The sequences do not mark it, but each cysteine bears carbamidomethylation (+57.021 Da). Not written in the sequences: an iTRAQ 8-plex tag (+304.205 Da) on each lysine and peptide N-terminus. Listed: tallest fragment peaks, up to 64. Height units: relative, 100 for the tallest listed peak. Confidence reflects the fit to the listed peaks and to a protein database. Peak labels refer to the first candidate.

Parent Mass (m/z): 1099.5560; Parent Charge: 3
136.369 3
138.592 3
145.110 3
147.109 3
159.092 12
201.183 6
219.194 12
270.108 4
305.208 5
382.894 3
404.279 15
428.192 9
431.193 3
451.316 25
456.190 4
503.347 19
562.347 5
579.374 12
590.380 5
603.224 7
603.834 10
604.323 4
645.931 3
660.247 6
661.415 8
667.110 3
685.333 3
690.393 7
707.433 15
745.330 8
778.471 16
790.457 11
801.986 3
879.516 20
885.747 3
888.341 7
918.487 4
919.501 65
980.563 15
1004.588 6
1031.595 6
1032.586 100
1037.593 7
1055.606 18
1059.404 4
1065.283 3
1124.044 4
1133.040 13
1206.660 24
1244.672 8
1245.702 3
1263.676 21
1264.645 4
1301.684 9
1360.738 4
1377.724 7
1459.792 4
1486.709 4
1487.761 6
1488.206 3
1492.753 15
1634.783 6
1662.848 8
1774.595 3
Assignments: 451.316 = y1+ +K, 579.374 = y2+ +Q, 707.433 = y3+ +Q, 778.471 = y4+ +A, 879.516 = y5+ +T, 980.563 = y6+ +T, 1206.660 = y8+ +PE, 603.834 = y8++, 1263.676 = y9+ +G, 1377.724 = y10+ +N, 1492.753 = y11+ +D, 1662.848 = y13+ +GL, 1133.040 = y18++, 404.279 = b1+ +V, 503.347 = b2+ +V, 590.380 = b3+ +S, 661.415 = b4+ +A, 790.457 = b5+ +E, 919.501 = b6+ +E, 1032.586 = b7+ +I, 1244.672 = b9+ +PD, 1301.684 = b10+ +G, 1487.761 = b11+ +W, 1634.783 = b12+ +M[+15.9949], 562.347 = y2-NH3+, 1004.588 = a7+, 270.108 = PDG internal, 603.224 = PDGWM[+15.9949] internal, 159.092 = W immonium
Proposed sequence: VVSAEEIPDGWM[+15.9949]GLDNGPETTAQQK (prob. 99%)
Formula: C128[13C]14H226N36[15N]2O49S
Error: -0.9 ppm
Share of listed intensity explained: 74%
Backbone bonds with an ion: 21 of 24
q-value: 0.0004
Protein: Phosphoglycerate kinase (PGK1, Q9M7P7)
Location: 324-348
Organism: Phaeodactylum tricornutum

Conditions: Organism(s): Phaeodactylum tricornutum. Recorded for this sample: material: cells. Protease for the digest: trypsin. MS instrument: LTQ Orbitrap Velos.